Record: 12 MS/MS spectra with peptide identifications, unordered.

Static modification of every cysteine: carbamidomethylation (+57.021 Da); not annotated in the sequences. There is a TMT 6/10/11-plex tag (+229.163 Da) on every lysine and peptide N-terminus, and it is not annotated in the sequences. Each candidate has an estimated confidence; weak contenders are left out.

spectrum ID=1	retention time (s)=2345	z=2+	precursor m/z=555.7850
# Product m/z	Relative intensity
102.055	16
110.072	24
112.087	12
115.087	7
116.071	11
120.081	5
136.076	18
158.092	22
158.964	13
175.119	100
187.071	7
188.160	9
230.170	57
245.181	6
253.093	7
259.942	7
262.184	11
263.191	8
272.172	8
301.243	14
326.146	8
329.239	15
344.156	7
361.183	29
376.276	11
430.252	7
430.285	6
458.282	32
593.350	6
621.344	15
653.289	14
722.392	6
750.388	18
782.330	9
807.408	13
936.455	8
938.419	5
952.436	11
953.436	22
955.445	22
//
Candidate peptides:
1. VEYEGER (99%)
Peak labels: 102.055 is immonium E, 112.087 is immonium R-17, 136.076 is immonium Y, 158.092 is y1-17, 175.119 is y1, 187.071 is int. EG, 230.170 is cleaved tag, 301.243 is a1, 329.239 is b1, 344.156 is y3-17, 361.183 is y3, 430.285 is a2, 458.282 is b2, 593.350 is a3, 621.344 is b3, 653.289 is y5, 722.392 is a4, 750.388 is b4, 782.330 is y6, 807.408 is b5, 936.455 is b6

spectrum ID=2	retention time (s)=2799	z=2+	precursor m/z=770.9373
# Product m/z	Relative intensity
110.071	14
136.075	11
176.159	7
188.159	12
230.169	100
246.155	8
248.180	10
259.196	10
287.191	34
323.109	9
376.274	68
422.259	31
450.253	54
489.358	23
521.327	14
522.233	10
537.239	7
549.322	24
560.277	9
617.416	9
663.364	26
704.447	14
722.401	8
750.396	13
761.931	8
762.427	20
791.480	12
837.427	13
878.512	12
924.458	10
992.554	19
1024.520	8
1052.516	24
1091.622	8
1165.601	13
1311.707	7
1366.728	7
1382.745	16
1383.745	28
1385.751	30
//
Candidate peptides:
1. GYVNSSSQIK (99%)
Peak labels: 136.075 is immonium Y, 230.169 is cleaved tag, 259.196 is a1, 287.191 is b1, 376.274 is y1, 422.259 is a2, 450.253 is b2, 489.358 is y2, 521.327 is a3, 549.322 is b3, 617.416 is y3, 663.364 is b4, 704.447 is y4, 722.401 is a5, 750.396 is b5, 761.931 is parent-18^2+, 762.427 is parent-17^2+, 791.480 is y5, 837.427 is b6, 878.512 is y6, 924.458 is b7, 992.554 is y7, 1024.520 is a8, 1052.516 is b8, 1091.622 is y8, 1165.601 is b9

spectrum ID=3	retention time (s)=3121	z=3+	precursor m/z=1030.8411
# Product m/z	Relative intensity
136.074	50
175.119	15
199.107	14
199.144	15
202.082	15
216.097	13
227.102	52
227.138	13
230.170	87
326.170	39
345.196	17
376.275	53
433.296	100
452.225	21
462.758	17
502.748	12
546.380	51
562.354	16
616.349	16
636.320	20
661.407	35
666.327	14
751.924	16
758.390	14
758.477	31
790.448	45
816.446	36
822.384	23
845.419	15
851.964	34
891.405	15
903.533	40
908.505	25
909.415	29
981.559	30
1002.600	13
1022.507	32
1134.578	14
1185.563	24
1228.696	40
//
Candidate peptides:
1. SM[Oxidation]TAGESLYSSQNSSSPEVIEDIGK (99%)
Peak labels: 136.074 is immonium Y, 199.107 is int. PE-28, 202.082 is int. NS, 216.097 is int. SQ, 227.102 is int. PE, 230.170 is cleaved tag, 326.170 is int. PEV, 376.275 is y1, 433.296 is y2, 546.380 is y3, 636.320 is b4, 661.407 is y4, 758.390 is b6-64, 790.448 is y5, 822.384 is b6, 845.419 is b7-64, 891.405 is b7-18, 903.533 is y6, 909.415 is b7, 1002.600 is y7, 1022.507 is b8, 1185.563 is b9, 1228.696 is y9

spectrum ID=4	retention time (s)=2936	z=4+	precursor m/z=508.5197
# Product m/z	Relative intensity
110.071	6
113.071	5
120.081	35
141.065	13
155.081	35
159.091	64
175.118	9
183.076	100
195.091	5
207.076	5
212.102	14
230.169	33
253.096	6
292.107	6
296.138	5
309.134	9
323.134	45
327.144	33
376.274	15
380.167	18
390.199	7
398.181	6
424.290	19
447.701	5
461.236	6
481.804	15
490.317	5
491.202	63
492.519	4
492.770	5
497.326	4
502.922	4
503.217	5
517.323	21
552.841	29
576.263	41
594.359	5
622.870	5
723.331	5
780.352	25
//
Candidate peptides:
1. CADFGM[Oxidation]AADKNK (99%)
Peak labels: 120.081 is immonium F, 230.169 is cleaved tag, 376.274 is y1, 390.199 is b1, 424.290 is y3^2+, 461.236 is b2, 481.804 is y4^2+, 490.317 is y2, 492.519 is parent-64^4+, 492.770 is parent-64^4+ 13C, 517.323 is y5^2+, 552.841 is y6^2+, 576.263 is b3, 723.331 is b4, 780.352 is b5

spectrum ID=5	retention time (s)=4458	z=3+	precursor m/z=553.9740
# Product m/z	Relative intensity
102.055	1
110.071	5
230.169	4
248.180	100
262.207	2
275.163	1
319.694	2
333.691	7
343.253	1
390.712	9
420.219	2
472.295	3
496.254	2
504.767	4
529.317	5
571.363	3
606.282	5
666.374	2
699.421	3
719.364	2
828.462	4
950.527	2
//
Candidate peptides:
1. IEVQELLGETGSR (90%)
Peak labels: 102.055 is immonium E, 230.169 is cleaved tag, 343.253 is b1, 420.219 is y4, 472.295 is b2, 571.363 is b3, 606.282 is y6, 699.421 is b4, 719.364 is y7, 828.462 is b5

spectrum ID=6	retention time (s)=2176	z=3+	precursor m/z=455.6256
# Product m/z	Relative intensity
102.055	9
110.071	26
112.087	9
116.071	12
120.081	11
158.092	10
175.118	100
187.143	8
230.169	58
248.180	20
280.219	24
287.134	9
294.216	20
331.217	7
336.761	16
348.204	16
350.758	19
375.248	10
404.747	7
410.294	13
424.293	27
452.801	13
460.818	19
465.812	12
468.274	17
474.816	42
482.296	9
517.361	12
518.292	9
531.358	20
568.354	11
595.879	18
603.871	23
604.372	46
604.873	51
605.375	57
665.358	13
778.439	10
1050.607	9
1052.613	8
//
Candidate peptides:
1. KLFTIER (99%)
Peak labels: 102.055 is immonium E, 112.087 is immonium R-17, 120.081 is immonium F, 158.092 is y1-17, 175.118 is y1, 230.169 is cleaved tag, 287.134 is y2-17, 294.216 is b1^2+, 350.758 is b2^2+, 424.293 is b3^2+, 465.812 is b4-18^2+, 474.816 is b4^2+, 518.292 is y4, 531.358 is b5^2+, 595.879 is b6^2+, 665.358 is y5, 778.439 is y6

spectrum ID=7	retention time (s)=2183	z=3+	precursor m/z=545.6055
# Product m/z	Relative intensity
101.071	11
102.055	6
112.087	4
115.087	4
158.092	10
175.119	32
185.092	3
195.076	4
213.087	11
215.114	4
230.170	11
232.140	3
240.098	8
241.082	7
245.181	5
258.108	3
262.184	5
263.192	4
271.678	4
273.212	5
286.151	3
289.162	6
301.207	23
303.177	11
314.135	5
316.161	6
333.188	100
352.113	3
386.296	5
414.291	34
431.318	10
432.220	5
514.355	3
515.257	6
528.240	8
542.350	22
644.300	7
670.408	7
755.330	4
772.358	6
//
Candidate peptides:
1. ALQQEQEM[Oxidation]EQR (99%)
Peak labels: 101.071 is immonium Q, 102.055 is immonium E, 112.087 is immonium R-17, 158.092 is y1-17, 175.119 is y1, 230.170 is cleaved tag, 273.212 is a1, 286.151 is y2-17, 301.207 is b1, 303.177 is y2, 386.296 is a2, 414.291 is b2, 432.220 is y3, 514.355 is a3, 515.257 is y4-64, 542.350 is b3, 644.300 is y5-64, 670.408 is b4, 772.358 is y6-64

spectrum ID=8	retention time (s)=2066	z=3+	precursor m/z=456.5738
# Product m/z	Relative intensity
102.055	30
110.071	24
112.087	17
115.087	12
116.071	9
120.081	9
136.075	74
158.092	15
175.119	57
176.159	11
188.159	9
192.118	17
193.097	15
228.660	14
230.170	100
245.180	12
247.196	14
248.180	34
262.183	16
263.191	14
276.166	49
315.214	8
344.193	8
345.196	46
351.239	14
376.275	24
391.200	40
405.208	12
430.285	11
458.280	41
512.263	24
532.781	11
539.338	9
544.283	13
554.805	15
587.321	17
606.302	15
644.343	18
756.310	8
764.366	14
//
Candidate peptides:
1. DLEGYRETR (99%)
Peak labels: 102.055 is immonium E, 112.087 is immonium R-17, 136.075 is immonium Y, 158.092 is y1-17, 175.119 is y1, 230.170 is cleaved tag, 276.166 is y2, 345.196 is b1, 391.200 is y6^2+, 405.208 is y3, 430.285 is a2, 458.280 is b2, 512.263 is y8^2+, 544.283 is y4-17, 587.321 is b3, 644.343 is b4, 764.366 is y6-17

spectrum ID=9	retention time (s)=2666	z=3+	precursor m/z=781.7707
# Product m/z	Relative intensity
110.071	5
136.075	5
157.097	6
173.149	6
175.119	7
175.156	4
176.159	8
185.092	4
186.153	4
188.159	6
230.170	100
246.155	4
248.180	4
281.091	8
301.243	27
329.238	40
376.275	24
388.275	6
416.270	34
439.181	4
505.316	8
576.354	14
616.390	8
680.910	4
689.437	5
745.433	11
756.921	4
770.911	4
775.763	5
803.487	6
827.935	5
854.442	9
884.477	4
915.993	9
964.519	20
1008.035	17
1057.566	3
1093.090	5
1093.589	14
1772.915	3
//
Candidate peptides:
1. VSPPEDEEAKNLAEK (99%)
Peak labels: 157.097 is int. SP-28, 185.092 is int. SP, 230.170 is cleaved tag, 301.243 is a1, 329.238 is b1, 376.275 is y1, 388.275 is a2, 416.270 is b2, 439.181 is int. PPED, 505.316 is y2, 576.354 is y3, 616.390 is y7^2+, 680.910 is y8^2+, 689.437 is y4, 745.433 is y9^2+, 770.911 is b10^2+, 775.763 is parent-18^3+, 803.487 is y5, 827.935 is b11^2+, 854.442 is b6, 884.477 is b12^2+, 915.993 is y12^2+, 964.519 is y13^2+, 1008.035 is y14^2+

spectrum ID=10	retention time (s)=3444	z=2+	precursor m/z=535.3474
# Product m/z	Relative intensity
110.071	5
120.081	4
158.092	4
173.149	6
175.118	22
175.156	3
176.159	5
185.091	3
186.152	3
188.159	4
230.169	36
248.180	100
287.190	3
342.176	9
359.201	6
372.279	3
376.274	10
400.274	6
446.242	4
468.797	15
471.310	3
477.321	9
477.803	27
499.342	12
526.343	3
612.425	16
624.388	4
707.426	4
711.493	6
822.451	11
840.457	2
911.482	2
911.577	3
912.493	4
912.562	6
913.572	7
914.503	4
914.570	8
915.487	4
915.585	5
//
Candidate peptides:
1. GLVLVPSR (99%)
Peak labels: 158.092 is y1-17, 175.118 is y1, 230.169 is cleaved tag, 287.190 is b1, 342.176 is y3-17, 359.201 is y3, 372.279 is a2, 400.274 is b2, 499.342 is b3, 526.343 is parent-18^2+, 612.425 is b4, 711.493 is b5

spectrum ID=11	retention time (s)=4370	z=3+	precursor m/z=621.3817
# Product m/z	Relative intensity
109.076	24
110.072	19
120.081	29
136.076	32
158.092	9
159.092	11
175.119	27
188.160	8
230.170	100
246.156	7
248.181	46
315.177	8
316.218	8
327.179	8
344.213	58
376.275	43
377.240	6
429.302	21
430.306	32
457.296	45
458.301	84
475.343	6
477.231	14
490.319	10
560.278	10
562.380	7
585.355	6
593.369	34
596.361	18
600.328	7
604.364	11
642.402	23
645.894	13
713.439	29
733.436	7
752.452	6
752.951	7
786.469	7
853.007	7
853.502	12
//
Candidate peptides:
1. NKLTFEVVNLAR (90%)
Peak labels: 120.081 is immonium F, 158.092 is y1-17, 175.119 is y1, 230.170 is cleaved tag, 246.156 is y2, 316.218 is a1, 344.213 is b1, 458.301 is b4^2+, 477.231 is int. TFEV, 596.361 is b6^2+, 645.894 is b7^2+, 752.452 is b9^2+, 752.951 is b9^2+ 13C

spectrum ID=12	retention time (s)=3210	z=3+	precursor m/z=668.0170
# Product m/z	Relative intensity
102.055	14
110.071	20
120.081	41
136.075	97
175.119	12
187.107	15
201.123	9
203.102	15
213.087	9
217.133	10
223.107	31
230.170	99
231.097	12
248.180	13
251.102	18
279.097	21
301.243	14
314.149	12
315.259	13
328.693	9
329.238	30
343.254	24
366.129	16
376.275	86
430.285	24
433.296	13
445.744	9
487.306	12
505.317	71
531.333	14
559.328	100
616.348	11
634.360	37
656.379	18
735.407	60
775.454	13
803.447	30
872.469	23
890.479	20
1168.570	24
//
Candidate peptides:
1. VTEPFSYDVTEEK (99%)
Peak labels: 102.055 is immonium E, 120.081 is immonium F, 136.075 is immonium Y, 201.123 is int. VT, 203.102 is int. TE-28, 213.087 is int. TE-18, 223.107 is int. SY-28, 230.170 is cleaved tag, 231.097 is int. TE, 251.102 is int. SY, 279.097 is int. YD, 301.243 is a1, 329.238 is b1, 366.129 is int. SYD, 376.275 is y1, 430.285 is b2, 487.306 is y2-18, 505.317 is y2, 531.333 is a3, 559.328 is b3, 616.348 is y3-18, 634.360 is y3, 656.379 is b4, 735.407 is y4, 775.454 is a5, 803.447 is b5, 872.469 is b6-18, 890.479 is b6, 1168.570 is b8

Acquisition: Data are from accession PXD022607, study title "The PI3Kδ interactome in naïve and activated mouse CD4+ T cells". The specimen is from Mus musculus. Affinity purification of biotin-tagged PI3K p110δ from primary mouse CD4+ T cells, compared with control purifications from BirA-only mice, identifies the p110δ interactome. Purifications from unstimulated and TCR-stimulated cells were compared, and the interactome of naïve CD4+ T cells was compared with that of IL-2-expanded T cell blasts. Three independent experiments were TMT10plex-labelled and pooled. Experimental condition: material: CD4+ T cell blasts; extract: streptavidin affinity purification; mixed: p110δ-AviTag vs control pull-down, unstimulated vs TCR-stimulated. Digestion of the proteins employed trypsin. Instrument: Q Exactive Plus, HCD.